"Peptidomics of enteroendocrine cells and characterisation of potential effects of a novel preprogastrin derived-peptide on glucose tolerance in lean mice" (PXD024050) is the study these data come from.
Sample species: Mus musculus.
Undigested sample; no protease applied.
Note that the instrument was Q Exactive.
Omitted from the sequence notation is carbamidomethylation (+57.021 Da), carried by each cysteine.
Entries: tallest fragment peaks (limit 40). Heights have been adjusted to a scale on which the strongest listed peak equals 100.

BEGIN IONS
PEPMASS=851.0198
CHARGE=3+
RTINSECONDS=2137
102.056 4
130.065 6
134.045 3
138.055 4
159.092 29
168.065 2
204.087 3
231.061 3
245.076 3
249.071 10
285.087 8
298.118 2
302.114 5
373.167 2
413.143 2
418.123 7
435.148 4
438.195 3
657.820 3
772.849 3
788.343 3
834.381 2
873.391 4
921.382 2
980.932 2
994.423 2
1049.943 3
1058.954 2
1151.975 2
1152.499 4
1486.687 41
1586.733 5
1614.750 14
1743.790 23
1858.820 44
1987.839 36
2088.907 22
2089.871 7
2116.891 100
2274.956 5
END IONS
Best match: SERNTAEIREQGDGAEDEEWDD
ID confidence: fairly confident, 90%
Chemical formula: C101H151N31O47 | Species: Mus musculus | Order not fixed by the main ion series: S1-E7, I8-Q11, G12-D13, G14-A15
Fragment ions:
- 102.056: imm. E
- 134.045: y1
- 159.092: imm. W
- 231.061: y2-H2O
- 245.076: int(ED)
- 249.071: y2
- 302.114: int(WD)
- 435.148: y3
- 657.820: b11++
- 788.343: b7
- 921.382: b17-NH3++
- 994.423: b18++
- 1049.943: b19-H2O++
- 1058.954: b19++
- 1151.975: b20++
- 1486.687: b13
- 1614.750: b15
- 1743.790: b16
- 1858.820: b17
- 1987.839: b18
- 2088.907: a19
- 2116.891: b19